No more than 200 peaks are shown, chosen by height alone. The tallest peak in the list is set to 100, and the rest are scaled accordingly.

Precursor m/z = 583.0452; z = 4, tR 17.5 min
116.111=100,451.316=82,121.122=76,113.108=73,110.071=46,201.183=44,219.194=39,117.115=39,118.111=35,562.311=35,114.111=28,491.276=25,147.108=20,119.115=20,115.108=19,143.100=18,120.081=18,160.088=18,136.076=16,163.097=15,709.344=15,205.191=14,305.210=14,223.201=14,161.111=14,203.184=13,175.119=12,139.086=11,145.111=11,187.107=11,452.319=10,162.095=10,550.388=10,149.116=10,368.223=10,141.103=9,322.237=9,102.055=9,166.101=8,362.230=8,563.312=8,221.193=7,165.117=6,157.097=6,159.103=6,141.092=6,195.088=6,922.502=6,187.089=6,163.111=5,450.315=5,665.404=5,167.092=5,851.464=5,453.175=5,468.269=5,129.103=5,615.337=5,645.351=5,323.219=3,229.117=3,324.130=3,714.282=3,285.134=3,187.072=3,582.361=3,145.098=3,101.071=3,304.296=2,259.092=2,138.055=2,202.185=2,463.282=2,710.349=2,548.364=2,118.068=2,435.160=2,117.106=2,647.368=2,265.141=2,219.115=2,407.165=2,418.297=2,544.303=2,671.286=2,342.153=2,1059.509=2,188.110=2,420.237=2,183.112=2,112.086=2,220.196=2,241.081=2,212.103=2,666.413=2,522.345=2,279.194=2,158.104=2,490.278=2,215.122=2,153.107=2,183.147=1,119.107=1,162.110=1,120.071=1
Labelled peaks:
- 102.055: imm. E
- 110.071: imm. H
- 113.108: tag reporter
- 114.111: tag reporter
- 115.108: tag reporter
- 116.111: tag reporter
- 117.106: tag reporter
- 117.115: tag reporter
- 118.111: tag reporter
- 119.107: tag reporter
- 119.115: tag reporter
- 121.122: tag reporter
- 305.210: tag ion
- 324.130: int EGH
- 342.153: int GHF
- 362.230: b1+
- 451.316: y1+
- 452.319: y1+ isotope
- 463.282: a2+
- 491.276: b2+
- 544.303: b3-H2O+
- 550.388: y2+
- 562.311: b3+
- 563.312: b3+ isotope
- 645.351: b4-CH4SO+
- 665.404: y3+
- 666.413: y3+ isotope
- 709.344: b4+
- 710.349: b4+ isotope
- 851.464: y5+
- 922.502: y6+
Proposed sequence: [iTRAQ8plex]-GEAM[Oxidation]VEEGHFAGEDVK[iTRAQ8plex]
How sure: 0.99
Molecular formula: C86[13C]14H157N25[15N]2O34S; Theoretical neutral mass: 2328.1517 Da; Mass error: -0.0 ppm; Matched intensity: 58%; Cleavages seen: 9 of 15; Taxon: Acanthochromis polyacanthus; Neutral mass: 2328.152 Da; Stretches of unproven order: V5-F10, G12-E13

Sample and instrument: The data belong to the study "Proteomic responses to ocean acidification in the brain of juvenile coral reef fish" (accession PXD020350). Organism of origin: Acanthochromis polyacanthus. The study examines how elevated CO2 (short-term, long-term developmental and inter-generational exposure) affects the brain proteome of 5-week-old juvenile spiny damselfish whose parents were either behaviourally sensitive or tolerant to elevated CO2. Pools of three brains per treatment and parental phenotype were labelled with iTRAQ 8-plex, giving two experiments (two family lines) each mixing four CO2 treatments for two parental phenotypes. Experimental condition: material: whole brain; time: juvenile, 5 weeks old; extract: protein, tryptic peptides, SCX fractionated; mixed channels: control and elevated CO2 (short-term, long-term, inter-generational) for sensitive and tolerant parental phenotypes. Proteolysis: trypsin. Recorded on Q Exactive HF.